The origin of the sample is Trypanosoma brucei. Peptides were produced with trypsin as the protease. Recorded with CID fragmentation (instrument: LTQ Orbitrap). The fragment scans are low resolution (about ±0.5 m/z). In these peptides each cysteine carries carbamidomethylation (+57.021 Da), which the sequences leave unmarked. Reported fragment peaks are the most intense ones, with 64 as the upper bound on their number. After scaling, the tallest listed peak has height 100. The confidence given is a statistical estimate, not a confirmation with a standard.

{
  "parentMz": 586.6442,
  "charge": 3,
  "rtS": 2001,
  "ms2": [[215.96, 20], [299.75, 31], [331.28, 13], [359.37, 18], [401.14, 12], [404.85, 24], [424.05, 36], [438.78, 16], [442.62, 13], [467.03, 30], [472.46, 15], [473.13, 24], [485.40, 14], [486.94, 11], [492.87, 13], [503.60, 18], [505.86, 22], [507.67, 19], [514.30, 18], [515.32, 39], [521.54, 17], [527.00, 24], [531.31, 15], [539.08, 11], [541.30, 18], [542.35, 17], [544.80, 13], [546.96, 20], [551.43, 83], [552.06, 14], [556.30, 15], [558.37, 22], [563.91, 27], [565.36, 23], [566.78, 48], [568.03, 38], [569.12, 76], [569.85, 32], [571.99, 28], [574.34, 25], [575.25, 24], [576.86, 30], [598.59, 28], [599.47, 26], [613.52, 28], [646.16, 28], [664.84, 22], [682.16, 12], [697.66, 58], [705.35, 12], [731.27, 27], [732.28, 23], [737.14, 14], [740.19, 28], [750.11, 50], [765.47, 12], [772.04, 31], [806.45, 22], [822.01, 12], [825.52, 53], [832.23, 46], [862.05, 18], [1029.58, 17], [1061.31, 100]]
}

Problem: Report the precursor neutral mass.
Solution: In daltons, 1756.911, from (m/z − 1.00728) × 3.

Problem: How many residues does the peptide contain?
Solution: The peptide has 17 residues.

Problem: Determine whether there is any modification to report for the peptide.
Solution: No modifications to list.

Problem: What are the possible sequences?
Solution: SQLDASEMAQVPVAALK (confident, 99%)

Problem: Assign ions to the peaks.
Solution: 215.96 = b2+; 299.75 = y6++; 331.28 = y3+; 467.03 = b9++; 514.30 = y10++; 515.32 = b5+; 531.31 = b10++; 571.99 = b11-H2O++; 598.59 = y6+; 697.66 = y7+; 731.27 = b7+; 750.11 = b15++; 772.04 = y15++; 806.45 = b16++; 825.52 = y8+; 1061.31 = b10+

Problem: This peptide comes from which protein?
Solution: 69 kDa paraflagellar rod protein (PFRA, P22225), residues 167 to 183; number of other genes with the same peptide: 1.

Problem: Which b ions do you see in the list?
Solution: b2, b5, b7, b9, b10, b15 and b16.